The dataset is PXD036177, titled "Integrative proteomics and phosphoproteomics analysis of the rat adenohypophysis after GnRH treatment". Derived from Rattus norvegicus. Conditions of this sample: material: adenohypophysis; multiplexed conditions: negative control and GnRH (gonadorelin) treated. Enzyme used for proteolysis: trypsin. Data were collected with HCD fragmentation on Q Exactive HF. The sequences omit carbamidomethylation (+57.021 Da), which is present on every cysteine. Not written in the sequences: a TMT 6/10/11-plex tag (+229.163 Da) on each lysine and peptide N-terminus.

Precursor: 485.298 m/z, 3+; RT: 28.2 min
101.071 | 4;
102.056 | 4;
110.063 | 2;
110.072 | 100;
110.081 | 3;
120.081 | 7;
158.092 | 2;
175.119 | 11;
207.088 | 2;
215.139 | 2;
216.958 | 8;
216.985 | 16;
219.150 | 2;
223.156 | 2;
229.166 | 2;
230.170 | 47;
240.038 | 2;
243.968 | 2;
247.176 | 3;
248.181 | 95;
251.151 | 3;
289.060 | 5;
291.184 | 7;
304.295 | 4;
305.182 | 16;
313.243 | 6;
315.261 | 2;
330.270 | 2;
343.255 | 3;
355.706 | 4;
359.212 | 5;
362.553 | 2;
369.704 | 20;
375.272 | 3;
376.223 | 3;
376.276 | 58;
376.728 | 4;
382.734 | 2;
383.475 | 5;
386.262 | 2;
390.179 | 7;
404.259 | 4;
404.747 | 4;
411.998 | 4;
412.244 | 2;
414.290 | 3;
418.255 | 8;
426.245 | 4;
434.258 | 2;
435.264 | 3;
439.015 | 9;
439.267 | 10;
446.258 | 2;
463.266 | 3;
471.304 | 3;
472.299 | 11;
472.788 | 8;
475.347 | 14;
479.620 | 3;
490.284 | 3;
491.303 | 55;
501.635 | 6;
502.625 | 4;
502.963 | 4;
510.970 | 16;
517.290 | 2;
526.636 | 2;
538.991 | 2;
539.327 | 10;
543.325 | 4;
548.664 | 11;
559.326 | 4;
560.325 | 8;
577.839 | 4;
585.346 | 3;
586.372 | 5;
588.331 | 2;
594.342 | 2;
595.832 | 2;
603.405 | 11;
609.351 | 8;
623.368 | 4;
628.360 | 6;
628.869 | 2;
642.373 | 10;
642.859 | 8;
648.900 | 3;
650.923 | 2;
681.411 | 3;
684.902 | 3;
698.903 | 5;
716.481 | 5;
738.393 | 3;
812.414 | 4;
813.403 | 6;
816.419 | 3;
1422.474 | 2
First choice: EIHELQVK
Assignment confidence: 99%
Lower-ranked matches: none
Calculated monoisotopic mass: 1452.8706 Da; Measured neutral mass: 1452.872 Da
Explained peaks:
376.276,y1+
475.347,y2+
603.405,y3+
716.481,y4+
359.212,b1+
472.299,b2+
609.351,b3+
305.182,b3++
738.393,b4+
369.704,b4++
426.245,b5++
490.284,b6++
586.372,y3-NH3+
539.327,y7-H2O++
479.620,prec-NH3+++
101.071,immonium Q
102.056,immonium E
110.072,immonium H
230.170,intact tag